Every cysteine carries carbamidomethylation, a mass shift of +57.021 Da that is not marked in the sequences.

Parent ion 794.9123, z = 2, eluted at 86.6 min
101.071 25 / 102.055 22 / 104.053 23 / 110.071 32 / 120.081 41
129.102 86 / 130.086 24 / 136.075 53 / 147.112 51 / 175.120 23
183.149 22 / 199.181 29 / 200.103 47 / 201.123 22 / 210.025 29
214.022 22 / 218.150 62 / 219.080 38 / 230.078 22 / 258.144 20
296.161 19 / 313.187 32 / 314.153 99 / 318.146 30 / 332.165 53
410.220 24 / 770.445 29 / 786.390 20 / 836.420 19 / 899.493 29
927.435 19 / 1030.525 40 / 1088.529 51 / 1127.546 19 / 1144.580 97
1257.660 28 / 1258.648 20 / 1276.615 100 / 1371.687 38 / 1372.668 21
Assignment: MSLINMEARPLDAK
Conf.: very strong
Could also be: none
Modifications: none; Formula: C67H117N19O21S2; Monoisotopic mass: 1587.8113 Da; Error: -0.8 ppm; Explained intensity: 53%; Bond coverage: 8 of 13; Precursor neutral mass: 1587.810 Da; Residues the ladder does not order: M1-S2, A8-D12
Peaks accounted for: 102.055 E immonium, 104.053 M immonium, 129.102 y1-H2O, 130.086 y1-NH3, 147.112 y1, 201.123 y2-NH3, 218.150 y2, 219.080 b2, 314.153 b3-H2O, 332.165 b3, 770.445 y7, 786.390 p-NH3^2, 899.493 y8, 1030.525 y9, 1127.546 y10-NH3, 1144.580 y10, 1257.660 y11, 1371.687 b12

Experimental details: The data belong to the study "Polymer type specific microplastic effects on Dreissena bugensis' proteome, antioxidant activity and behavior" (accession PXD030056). This one is from Dreissena rostriformis bugensis. Sample details: material: digestive gland. Protein digestion was performed with trypsin. Which instrument? Q Exactive HF-X.